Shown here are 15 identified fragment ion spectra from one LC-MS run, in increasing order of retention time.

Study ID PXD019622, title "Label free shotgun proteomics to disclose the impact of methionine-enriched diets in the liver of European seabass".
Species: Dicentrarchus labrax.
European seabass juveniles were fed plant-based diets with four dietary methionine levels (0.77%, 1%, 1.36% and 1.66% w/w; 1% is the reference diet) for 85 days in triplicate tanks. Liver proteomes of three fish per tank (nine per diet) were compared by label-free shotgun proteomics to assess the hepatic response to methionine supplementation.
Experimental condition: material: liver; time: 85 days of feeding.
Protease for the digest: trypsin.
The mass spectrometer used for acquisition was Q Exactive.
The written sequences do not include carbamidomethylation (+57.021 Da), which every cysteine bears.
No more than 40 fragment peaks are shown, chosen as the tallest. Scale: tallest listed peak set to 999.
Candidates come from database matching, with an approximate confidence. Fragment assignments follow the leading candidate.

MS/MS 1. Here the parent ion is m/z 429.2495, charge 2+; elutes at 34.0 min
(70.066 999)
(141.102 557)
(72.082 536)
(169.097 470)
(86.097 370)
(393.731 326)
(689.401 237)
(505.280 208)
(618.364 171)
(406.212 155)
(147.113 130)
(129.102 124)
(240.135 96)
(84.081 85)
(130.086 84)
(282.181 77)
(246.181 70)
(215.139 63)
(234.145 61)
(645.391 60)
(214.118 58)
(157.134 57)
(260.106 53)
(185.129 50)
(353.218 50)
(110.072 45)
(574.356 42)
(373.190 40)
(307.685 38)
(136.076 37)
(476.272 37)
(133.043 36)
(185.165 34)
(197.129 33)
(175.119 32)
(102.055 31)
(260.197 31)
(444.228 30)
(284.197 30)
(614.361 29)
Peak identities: y_1 +K 147.113, y_2 +V 246.181, y_3 +C 406.212, y_4 +V 505.280, y_5 +I 618.364, y_6 +A 689.401, y_7^2+ +P 393.731, b_2 +AP 169.097, b_3 +A 240.135, b_4 +I 353.218, y_1-H2O 129.102, y_1-NH3 130.086, a_2 141.102, internal AI-CO 157.134, internal AI 185.129, internal VC 260.106, internal PAI 282.181, internal AIV 284.197, internal IVC 373.190, internal AIVC 444.228, imm. P 70.066, imm. V 72.082, imm. K-NH3 84.081, imm. L/I 86.097, imm. C(cam) 133.043
Leading candidate: APAIVCVK
Probability correct: 99%
Modified residues: only the fixed ones
Monoisotopic mass: 856.4841 Da

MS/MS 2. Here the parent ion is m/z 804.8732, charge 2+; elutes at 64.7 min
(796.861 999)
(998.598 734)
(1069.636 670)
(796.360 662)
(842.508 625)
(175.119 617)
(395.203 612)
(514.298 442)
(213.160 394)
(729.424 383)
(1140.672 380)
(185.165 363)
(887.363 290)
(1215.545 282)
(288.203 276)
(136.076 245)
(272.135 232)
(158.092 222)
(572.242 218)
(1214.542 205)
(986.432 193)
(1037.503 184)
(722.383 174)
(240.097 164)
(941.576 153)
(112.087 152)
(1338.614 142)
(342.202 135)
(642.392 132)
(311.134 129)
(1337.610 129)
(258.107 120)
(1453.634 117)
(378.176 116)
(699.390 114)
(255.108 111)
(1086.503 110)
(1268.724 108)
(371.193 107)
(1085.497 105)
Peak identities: y_1 +R 175.119, y_3 +GY 395.203, y_6 +VVE 722.383, y_8 +WE 1037.503, y_11 +NGE 1337.610, b_2 +RD 272.135, b_5 +NGE 572.242, b_7 +WE 887.363, b_8 +V 986.432, b_9 +V 1085.497, b_10 +E 1214.542, y_1-NH3 158.092, y_3-NH3 378.176, b_2-NH3 255.108, prec-NH3^2+ 796.360, imm. R-NH3 112.087, imm. Y 136.076, prec-NH3^2+ iso1 796.861, b_9 iso1 1086.503, b_10 iso1 1215.545, y_11 iso1 1338.614
Leading candidate: RDNGEWEVVEGYR
Probability correct: 99%
Modified residues: none
Monoisotopic mass: 1607.7328 Da
Protein match: glutamate dehydrogenase [NAD(P)(+)] (glud1b, A0A8C4IDJ8)
Organism: Dicentrarchus labrax

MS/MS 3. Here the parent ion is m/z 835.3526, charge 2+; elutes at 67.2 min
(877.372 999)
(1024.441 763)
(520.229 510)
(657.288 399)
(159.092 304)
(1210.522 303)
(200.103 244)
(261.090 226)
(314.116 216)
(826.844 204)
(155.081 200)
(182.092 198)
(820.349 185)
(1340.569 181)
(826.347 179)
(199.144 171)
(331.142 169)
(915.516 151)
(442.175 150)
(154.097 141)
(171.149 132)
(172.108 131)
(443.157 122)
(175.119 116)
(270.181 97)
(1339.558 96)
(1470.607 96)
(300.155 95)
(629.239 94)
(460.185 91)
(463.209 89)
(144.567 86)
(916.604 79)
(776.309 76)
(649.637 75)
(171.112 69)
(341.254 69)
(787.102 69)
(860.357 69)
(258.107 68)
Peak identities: y_1 +R 175.119, y_4 +GAC 463.209, y_5 +G 520.229, y_6 +H 657.288, y_7 +Y 820.349, y_8 +G 877.372, y_9 +F 1024.441, y_10 +W 1210.522, y_11 +E 1339.558, y_12 +M 1470.607, b_2 +QA 200.103, b_3 +M 331.142, b_4 +E 460.185, b_2-H2O 182.092, b_3-NH3 314.116, b_4-H2O 442.175, b_4-NH3 443.157, b_5-NH3 629.239, b_6-NH3 776.309, a_2 172.108, prec-H2O^2+ 826.347, prec-NH3^2+ 826.844, internal ME 261.090, imm. W 159.092
Leading candidate: QAMEWFGYHGGACR
Probability correct: 99%
Modified residues: only the fixed ones
Monoisotopic mass: 1668.6926 Da
Protein match: 4-hydroxy-2-oxoglutarate aldolase, mitochondrial (hoga1, A0A8C4DU53)
Organism: Dicentrarchus labrax

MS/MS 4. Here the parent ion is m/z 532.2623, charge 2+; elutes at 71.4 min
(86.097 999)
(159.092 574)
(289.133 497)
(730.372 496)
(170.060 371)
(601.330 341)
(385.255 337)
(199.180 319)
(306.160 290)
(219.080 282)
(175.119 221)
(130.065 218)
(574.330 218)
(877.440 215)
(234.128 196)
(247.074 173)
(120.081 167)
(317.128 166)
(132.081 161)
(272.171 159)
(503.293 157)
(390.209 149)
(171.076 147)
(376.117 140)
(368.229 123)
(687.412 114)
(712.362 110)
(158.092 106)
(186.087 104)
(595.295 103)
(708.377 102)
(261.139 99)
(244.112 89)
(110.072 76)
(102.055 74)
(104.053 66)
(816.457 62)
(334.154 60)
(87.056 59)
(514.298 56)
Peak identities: y_1 +R 175.119, y_3 +PL 385.255, y_4 +E 514.298, y_5 +S 601.330, y_6 +E 730.372, y_7 +F 877.440, b_2 +WF 334.154, y_1-NH3 158.092, y_3-NH3 368.229, y_6-H2O 712.362, a_2 306.160, imm. L/I 86.097, imm. E 102.055, imm. F 120.081, imm. W 159.092
Leading candidate: WFESEPLR
Probability correct: 99%
Modified residues: none
Monoisotopic mass: 1062.5134 Da
Protein match: Pyridine nucleotide-disulfide oxidoreductase domain-containing protein 2 (pyroxd2, A0A8C4GTB2)
Organism: Dicentrarchus labrax

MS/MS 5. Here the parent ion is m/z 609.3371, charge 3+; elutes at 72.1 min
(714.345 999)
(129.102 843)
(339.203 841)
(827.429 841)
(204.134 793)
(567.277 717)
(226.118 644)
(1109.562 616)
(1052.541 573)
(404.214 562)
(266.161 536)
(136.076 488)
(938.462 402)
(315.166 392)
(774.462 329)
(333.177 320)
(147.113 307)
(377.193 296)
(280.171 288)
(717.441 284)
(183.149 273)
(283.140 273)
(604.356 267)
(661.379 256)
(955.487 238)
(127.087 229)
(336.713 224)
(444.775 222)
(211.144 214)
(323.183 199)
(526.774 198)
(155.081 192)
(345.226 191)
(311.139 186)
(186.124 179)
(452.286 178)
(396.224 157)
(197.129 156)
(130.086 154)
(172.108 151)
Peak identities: y_1 +K 147.113, y_2 +G 204.134, y_3 +E 333.177, y_4 +A 404.214, y_5 +Y 567.277, y_6 +F 714.345, y_7 +L 827.429, y_8 +Q 955.487, y_9 +P 1052.541, y_9^2+ 526.774, y_10 +G 1109.562, b_2 +HK 266.161, b_5 +PLQ 604.356, b_6 +I 717.441, b_7 +G 774.462, y_1-H2O 129.102, y_1-NH3 130.086, y_2-H2O 186.124, y_3-H2O 315.166, y_8-NH3 938.462, internal GP-CO 127.087, internal GP 155.081, internal PL-CO 183.149, internal PL 211.144, internal PQ 226.118, internal GPQ 283.140, internal FY 311.139, internal PLQ 339.203, internal QIGP 396.224, internal PLQI 452.286, imm. Y 136.076
Leading candidate: HKPLQIGPQLFYAEGK
Probability correct: 99%
Modified residues: none
Monoisotopic mass: 1824.9887 Da
Protein match: Amine oxidase (aoc2, A0A8C4DNA7)
Organism: Dicentrarchus labrax

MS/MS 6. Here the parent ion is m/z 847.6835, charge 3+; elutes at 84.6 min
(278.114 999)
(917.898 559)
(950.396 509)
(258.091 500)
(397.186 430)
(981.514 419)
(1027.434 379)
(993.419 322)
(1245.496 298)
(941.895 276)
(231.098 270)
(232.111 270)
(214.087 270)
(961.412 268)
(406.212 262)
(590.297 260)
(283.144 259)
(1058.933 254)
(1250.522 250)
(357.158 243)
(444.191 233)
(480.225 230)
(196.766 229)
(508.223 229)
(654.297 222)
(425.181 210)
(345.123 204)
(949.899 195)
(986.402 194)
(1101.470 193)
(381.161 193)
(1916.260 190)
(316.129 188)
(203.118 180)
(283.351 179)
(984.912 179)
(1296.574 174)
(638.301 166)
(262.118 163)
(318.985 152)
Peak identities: y_3 +CVK 406.212, y_5 +M(+15.99)T 654.297, y_15^2+ 949.899, y_16^2+ +S 993.419, y_17^2+ +M 1058.933, b_3 +GGY 278.114, b_4 +F 425.181, y_5-CH4SO 590.297, y_10-CH4SO 1250.522, y_15-CH4SO^2+ 917.898, y_16-CH4SO^2+ 961.412, a_4 397.186, internal SPC 345.123, internal PCV 357.158, internal SPCV 444.191
Leading candidate: GGYFMSPCVLDNCRDDM(+15.99)TCVK
Probability correct: 85%
Modified residues: oxidation on M17
Monoisotopic mass: 2540.0263 Da
Protein match: Aldehyde dehydrogenase 9 family, member A1a, tandem duplicate 2 (LOC127350611, A0A8P4JYZ5)
Organism: Dicentrarchus labrax

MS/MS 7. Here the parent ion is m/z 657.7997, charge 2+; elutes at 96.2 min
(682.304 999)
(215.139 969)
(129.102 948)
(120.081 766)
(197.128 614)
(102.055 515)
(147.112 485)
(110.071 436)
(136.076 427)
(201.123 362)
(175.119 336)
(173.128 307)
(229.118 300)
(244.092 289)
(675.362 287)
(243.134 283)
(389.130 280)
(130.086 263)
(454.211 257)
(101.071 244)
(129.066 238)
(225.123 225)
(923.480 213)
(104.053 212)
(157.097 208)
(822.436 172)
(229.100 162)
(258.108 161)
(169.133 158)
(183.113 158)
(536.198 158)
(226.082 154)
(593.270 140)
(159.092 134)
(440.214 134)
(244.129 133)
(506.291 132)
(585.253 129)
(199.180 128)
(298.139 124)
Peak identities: y_1 +K 147.112, y_3 +CF 454.211, y_4 +M 585.253, y_5 +P 682.304, y_9^2+ 593.270, b_2 +EI 243.134, y_1-H2O 129.102, y_1-NH3 130.086, b_2-H2O 225.123, a_1 102.055, a_2 215.139, internal EN-H2O 226.082, internal PM 229.100, internal EN 244.092, internal PMC 389.130, internal FPMC 536.198, imm. M 104.053, imm. F 120.081
Leading candidate: EIENFPMCFK
Probability correct: 99%
Modified residues: only the fixed ones
Monoisotopic mass: 1313.5784 Da
Protein match: Gamma-soluble NSF attachment protein (napgb, A0A8C4ISG7)
Organism: Dicentrarchus labrax

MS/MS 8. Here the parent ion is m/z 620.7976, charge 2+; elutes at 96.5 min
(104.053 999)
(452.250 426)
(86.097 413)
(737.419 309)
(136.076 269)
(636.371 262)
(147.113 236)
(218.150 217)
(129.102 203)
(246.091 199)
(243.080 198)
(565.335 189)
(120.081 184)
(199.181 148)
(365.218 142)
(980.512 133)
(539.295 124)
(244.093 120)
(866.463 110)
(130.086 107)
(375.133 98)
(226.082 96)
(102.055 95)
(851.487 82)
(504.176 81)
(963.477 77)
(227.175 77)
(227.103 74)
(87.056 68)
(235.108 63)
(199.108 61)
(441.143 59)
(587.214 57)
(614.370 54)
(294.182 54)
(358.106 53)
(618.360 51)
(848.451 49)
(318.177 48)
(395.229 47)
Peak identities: y_1 +K 147.113, y_2 +A 218.150, y_3 +F 365.218, y_4 +S 452.250, y_5 +I 565.335, y_6 +A 636.371, y_7 +T 737.419, y_8 +E 866.463, y_9 +N 980.512, b_3 +(+42.01)-SMN 375.133, b_4 +E 504.176, y_1-H2O 129.102, y_1-NH3 130.086, y_6-H2O 618.360, y_8-H2O 848.451, y_9-NH3 963.477, b_2-H2O 243.080, b_3-NH3 358.106, b_5-H2O 587.214, a_1 102.055, internal NE-H2O 226.082, internal SF 235.108, internal NE 244.093, internal MN 246.091, imm. L/I 86.097, imm. N 87.056, imm. M 104.053, imm. F 120.081
Leading candidate: (+42.01)-SMNETAISFAK
Probability correct: 99%
Modified residues: acetylation on the N-terminus
Monoisotopic mass: 1239.5805 Da
Protein match: ADP/ATP translocase (si:dkey-251i10.1, A0A8P4FVG4)
Organism: Dicentrarchus labrax

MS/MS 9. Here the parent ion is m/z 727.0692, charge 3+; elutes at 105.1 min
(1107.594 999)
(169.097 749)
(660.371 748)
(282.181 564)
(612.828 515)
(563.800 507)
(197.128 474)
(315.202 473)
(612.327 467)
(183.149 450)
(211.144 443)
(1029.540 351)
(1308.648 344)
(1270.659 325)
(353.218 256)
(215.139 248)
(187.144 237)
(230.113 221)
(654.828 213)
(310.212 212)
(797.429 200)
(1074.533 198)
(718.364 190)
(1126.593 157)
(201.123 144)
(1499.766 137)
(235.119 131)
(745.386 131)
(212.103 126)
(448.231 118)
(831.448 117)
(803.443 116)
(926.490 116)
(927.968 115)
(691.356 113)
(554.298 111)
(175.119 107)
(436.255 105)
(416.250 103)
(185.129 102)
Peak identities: y_3 +PAK 315.202, y_4 +T 416.250, y_6 +PF 660.371, y_7 +H 797.429, y_10 +PNV 1107.594, y_10^2+ 554.298, y_11 +Y 1270.659, y_13 +TQ 1499.766, y_17^2+ 926.490, b_2 +IT 215.139, y_2-NH3 201.123, b_2-H2O 197.128, b_3-H2O 310.212, a_2 187.144, internal PA 169.097, internal AL 185.129, internal PN 212.103, internal TQ 230.113, internal HP 235.119, internal IPA 282.181, internal PALA 353.218
Leading candidate: ITIPALATQYPNVHPFTPAK
Probability correct: 90%
Modified residues: none
Monoisotopic mass: 2178.1837 Da
Protein match: APOBEC1 complementation factor (a1cf, A0A8C4F0L1)
Organism: Dicentrarchus labrax
Probably co-isolated: IPIFSAAGLPHNEIAAQICR, charge 3, m/z 726.72; its peaks: y_1 175.119, b_2 211.144, y_3 448.231, y_6 718.364, y_7 831.448, y_9 1074.533, y_11 1308.648

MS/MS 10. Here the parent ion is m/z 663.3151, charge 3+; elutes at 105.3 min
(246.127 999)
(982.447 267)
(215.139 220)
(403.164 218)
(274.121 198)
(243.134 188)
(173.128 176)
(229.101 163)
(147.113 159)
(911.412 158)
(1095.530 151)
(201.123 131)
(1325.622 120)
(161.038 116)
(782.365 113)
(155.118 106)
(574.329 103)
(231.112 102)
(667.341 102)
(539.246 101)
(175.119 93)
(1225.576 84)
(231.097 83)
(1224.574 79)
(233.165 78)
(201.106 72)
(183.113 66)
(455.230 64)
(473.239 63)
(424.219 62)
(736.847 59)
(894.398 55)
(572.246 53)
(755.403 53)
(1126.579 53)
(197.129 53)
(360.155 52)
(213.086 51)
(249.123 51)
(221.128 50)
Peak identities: y_1 +K 147.113, y_3 +NY 424.219, y_4 +D 539.246, y_5 +K 667.341, y_6 +D 782.365, y_7 +E 911.412, y_8 +A 982.447, y_9 +L 1095.530, y_10 +E 1224.574, y_11 +T 1325.622, y_12^2+ +F 736.847, b_2 +CL 274.121, b_3 +E 403.164, a_2 246.127, internal TE-H2O 213.086, internal LE-CO 215.139, internal FT-CO 221.128, internal TE 231.097, internal FT-H2O 231.112, internal LE 243.134, internal FT 249.123, y_10 iso1 1225.576
Leading candidate: CLELFTELAEDKDNYK
Probability correct: 99%
Modified residues: only the fixed ones
Monoisotopic mass: 1986.9245 Da
Protein match: Heat shock protein 90, alpha (cytosolic), class A member 1, tandem duplicate 2 (hsp90aa1.2, A0A8C4DEJ3)
Organism: Dicentrarchus labrax

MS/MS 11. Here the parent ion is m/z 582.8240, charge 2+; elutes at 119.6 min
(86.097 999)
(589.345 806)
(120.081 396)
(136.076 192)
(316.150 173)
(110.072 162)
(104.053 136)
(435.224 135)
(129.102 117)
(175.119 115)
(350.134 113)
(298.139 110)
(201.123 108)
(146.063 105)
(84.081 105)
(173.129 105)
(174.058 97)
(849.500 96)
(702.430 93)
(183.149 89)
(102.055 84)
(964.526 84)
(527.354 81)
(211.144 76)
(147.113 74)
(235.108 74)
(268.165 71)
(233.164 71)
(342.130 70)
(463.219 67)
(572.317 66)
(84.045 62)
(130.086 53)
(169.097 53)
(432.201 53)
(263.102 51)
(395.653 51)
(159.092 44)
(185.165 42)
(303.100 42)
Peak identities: y_1 +R 175.119, y_5 589.345, y_6 +I 702.430, y_7 +F 849.500, y_8 +D 964.526, b_2 +LS 201.123, b_3 +D 316.150, b_4 +F 463.219, y_5-NH3 572.317, b_3-H2O 298.139, a_2 173.129, a_4 435.224, internal PA 169.097, internal IP-CO 183.149, internal IP 211.144, internal DF-CO 235.108, internal DF 263.102, internal PAV 268.165, internal SDF 350.134, imm. L/I 86.097, imm. F 120.081
Leading candidate: LSDFIPAVFR
Probability correct: 99%
Modified residues: none
Monoisotopic mass: 1163.6339 Da
Protein match: WASH complex subunit 5 (washc5, A0A8C4I8G4)
Organism: Dicentrarchus labrax

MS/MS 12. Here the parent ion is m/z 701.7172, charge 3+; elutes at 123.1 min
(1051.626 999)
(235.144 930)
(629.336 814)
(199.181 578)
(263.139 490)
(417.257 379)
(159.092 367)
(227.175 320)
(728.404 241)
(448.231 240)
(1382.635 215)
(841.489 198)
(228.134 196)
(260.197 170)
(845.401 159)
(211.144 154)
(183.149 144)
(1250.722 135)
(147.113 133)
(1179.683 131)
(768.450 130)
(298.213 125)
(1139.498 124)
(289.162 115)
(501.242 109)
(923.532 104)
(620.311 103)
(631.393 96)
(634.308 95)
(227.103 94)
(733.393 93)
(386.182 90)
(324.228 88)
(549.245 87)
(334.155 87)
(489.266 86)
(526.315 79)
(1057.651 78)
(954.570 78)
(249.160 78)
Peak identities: y_1 +K 147.113, y_3 +NR 417.257, y_5 +PD 629.336, y_6 +V 728.404, y_7 +L 841.489, y_8 +L 954.570, y_9 +P 1051.626, y_9^2+ 526.315, y_10 +Q 1179.683, y_11 +A 1250.722, b_2 +VY 263.139, a_2 235.144, internal PL-CO 183.149, internal LL-CO 199.181, internal PL 211.144, internal LL 227.175, internal PLL 324.228, internal FW 334.155, internal WAQ 386.182, imm. W 159.092
Leading candidate: VYIGSFWAQPLLVPDNRK
Probability correct: 99%
Modified residues: none
Monoisotopic mass: 2102.1313 Da
Protein match: EH domain-containing protein 1 (ehd1a, A0A8C4GNZ1)
Organism: Dicentrarchus labrax

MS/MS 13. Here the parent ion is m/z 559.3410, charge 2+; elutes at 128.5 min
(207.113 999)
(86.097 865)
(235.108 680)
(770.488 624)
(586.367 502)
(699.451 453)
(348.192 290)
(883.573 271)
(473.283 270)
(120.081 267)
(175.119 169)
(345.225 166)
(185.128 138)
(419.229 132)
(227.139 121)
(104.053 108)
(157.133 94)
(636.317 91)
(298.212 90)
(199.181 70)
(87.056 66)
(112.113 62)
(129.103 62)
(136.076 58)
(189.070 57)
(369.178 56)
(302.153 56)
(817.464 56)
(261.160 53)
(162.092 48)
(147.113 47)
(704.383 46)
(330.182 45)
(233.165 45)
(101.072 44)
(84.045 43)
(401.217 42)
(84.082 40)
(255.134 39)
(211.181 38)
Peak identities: y_1 +R 175.119, y_3 +GI 345.225, y_4 +Q 473.283, y_5 +I 586.367, y_6 +L 699.451, y_7 +A 770.488, y_8 +L 883.573, b_2 +SF 235.108, b_3 +L 348.192, b_4 +A 419.229, b_3-H2O 330.182, b_4-H2O 401.217, a_2 207.113, internal LA-CO 157.133, internal LA 185.128, internal FL-CO 233.165, internal FL 261.160, internal LAL 298.212, imm. Q-NH3 84.045, imm. L/I 86.097, imm. Q 101.072, imm. F 120.081
Leading candidate: SFLALIQGIR
Probability correct: 99%
Modified residues: none
Monoisotopic mass: 1116.6655 Da
Protein match: Vitellogenin domain-containing protein (mttp, A0A8C4DHA7)
Organism: Dicentrarchus labrax

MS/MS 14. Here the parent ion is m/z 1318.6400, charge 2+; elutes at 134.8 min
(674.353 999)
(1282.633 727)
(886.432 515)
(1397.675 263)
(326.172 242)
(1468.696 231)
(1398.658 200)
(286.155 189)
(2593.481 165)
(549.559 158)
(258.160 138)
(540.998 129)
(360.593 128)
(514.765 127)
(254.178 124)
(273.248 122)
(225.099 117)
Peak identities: y_6 674.353, y_8 +PD 886.432, y_12 1282.633, y_14 +AD 1468.696, b_2 +VW 286.155, a_2 258.160, internal PEV 326.172
Leading candidate: VWGNPVTVEWADPVAEPDPEVMAK
Probability correct: 90%
Modified residues: none
Monoisotopic mass: 2635.2628 Da
Protein match: RRM domain-containing protein (LOC127357946, A0A8C4DVD7)
Organism: Dicentrarchus labrax

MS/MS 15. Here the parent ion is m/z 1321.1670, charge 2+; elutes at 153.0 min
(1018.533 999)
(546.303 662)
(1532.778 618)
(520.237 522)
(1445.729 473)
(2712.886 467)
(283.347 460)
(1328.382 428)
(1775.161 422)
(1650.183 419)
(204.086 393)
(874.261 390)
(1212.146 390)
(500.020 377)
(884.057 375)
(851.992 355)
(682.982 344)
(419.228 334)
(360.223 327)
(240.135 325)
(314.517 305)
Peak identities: y_3 +NVK 360.223, y_4 +W 546.303, y_8 1018.533, y_12 1445.729, y_13 +S 1532.778, b_5 520.237, internal GFIT 419.228
Leading candidate: SDLGFITFDLSADLQPIFDWNVK
Probability correct: 90%
Modified residues: none
Monoisotopic mass: 2640.3112 Da
Protein match: Signal peptidase complex subunit 3 (spcs3, A0A8C4EYU1)
Organism: Dicentrarchus labrax